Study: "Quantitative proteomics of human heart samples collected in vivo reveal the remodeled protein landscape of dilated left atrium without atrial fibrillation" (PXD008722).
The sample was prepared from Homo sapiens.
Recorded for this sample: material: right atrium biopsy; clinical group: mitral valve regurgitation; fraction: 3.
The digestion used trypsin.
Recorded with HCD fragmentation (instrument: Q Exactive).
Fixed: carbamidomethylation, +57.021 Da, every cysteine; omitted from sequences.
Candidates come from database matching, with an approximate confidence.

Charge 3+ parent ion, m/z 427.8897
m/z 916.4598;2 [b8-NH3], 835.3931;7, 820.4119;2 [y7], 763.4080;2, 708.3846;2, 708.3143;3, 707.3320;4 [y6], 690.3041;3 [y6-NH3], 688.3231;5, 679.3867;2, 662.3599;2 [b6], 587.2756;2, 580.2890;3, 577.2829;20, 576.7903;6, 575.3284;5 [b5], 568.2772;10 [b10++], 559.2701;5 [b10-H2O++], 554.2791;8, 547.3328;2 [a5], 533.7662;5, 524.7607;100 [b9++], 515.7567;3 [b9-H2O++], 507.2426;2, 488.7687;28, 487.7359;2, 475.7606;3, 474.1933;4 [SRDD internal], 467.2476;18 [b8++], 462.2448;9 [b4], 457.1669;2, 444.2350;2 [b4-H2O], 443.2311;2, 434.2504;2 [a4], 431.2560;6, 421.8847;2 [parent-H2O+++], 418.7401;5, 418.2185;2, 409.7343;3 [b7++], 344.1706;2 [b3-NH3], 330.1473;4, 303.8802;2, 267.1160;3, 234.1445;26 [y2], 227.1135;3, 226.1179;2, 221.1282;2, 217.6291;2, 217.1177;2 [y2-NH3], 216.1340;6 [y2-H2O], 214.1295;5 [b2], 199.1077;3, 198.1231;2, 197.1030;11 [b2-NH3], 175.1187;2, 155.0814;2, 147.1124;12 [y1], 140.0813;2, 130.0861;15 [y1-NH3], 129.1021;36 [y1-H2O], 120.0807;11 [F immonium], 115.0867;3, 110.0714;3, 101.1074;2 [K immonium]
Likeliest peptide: GRFTISRDDSK, leaning, 65%; else GRFTLSRDDSK, doubtful, 30%